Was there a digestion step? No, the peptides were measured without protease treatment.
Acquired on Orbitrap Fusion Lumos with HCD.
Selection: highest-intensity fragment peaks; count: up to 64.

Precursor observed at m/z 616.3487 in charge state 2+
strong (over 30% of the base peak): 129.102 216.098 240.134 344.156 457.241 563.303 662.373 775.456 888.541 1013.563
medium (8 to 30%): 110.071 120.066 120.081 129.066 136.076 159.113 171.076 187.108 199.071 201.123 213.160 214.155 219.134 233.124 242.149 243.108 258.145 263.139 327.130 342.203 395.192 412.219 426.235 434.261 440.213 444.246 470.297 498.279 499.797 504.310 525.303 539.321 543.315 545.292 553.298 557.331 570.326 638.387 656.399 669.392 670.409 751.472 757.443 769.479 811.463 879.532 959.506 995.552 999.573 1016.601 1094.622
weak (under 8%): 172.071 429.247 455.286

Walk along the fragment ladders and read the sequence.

Precursor m/z 616.3487 at 2+ works out to 1230.683 Da neutral mass.

y series, read from the C-terminus, beginning at water plus a proton (19.018):
y1 120.066: +101.048 = T
y2 219.134: +99.068 = V
y4 434.261: +215.127 = a gap that could be K + S
y5 563.303: +129.042 = E
y6 662.373: +99.070 = V
y7 775.456: +113.083 = L/I
y8 888.541: +113.085 = L/I
y9 1016.601: +128.060 = Q
Delta mass, final y ion to intact peptide (MH+): 215.09 = a gap that could be N + T, or Q + S

b series | from N-terminus | start H+ (1.007):
b2 216.098: +215.091 = a gap that could be N + T, or Q + S
b3 344.156: +128.058 = Q
b4 457.241: +113.085 = L/I
b5 570.326: +113.085 = L/I
b6 669.392: +99.066 = V
b(n) 1013.563: +344.171 = an open gap
Step from the last b ion to MH+ less water: 200.12 = a gap that could be L/I + S, or T + V

These steps get as far as [215.091 Da]QLLVE[215.127 Da]VT, leaving the gaps open. Read L as L or I.

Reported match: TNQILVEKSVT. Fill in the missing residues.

TN accounts for the 215.091 gap (calc. 215.091).
KS accounts for the 215.127 gap (calc. 215.127).
Calculated mass 1230.682 Da; observed 1230.683 Da.

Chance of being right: 99%
Assigned peaks:
y1 120.066
y2 219.134
y4 434.261
y5 563.303
y6 662.373
y7 775.456
y8 888.541
y9 1016.601
b2 216.098
b3 344.156
b4 457.241
b5 570.326
b6 669.392
b9 1013.563
y2-H2O 201.123
y5-H2O 545.292
y7-H2O 757.443
y9-NH3 999.573
y9-H2O++ 499.797
b2-NH3 199.071
b3-NH3 327.130
b4-NH3 440.213
b5-NH3 553.298
b9-H2O 995.552
b9-H2O++ 498.279
b10-H2O 1094.622
a4 429.247
internal SV-CO 159.113
internal SV 187.108
internal LV 213.160
internal QI-CO 214.155
internal EK-H2O 240.134
internal QI 242.149
internal NQ 243.108
internal EK 258.145
internal LVE 342.203
internal VEKS 444.246
internal ILVE 455.286
internal LVEK 470.297